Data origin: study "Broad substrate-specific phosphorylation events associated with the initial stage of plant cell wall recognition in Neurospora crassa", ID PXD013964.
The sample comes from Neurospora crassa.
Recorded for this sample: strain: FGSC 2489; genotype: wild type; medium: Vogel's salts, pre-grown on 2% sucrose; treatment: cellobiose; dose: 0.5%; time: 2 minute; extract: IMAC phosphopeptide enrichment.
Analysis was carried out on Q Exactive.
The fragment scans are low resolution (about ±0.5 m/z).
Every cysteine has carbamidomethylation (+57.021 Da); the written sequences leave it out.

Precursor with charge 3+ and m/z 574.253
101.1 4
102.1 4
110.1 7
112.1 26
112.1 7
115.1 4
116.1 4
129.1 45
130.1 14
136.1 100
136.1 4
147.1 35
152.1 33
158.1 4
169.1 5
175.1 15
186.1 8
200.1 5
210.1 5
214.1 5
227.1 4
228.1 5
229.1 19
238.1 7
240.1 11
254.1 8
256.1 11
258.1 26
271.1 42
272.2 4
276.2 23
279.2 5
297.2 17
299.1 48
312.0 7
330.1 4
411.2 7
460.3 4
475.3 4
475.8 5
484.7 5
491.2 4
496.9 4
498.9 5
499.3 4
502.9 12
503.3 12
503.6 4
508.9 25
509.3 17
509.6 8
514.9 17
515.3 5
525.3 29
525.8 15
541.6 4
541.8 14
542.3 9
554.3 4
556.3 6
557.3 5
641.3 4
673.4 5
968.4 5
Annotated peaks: none
Call: no reliable match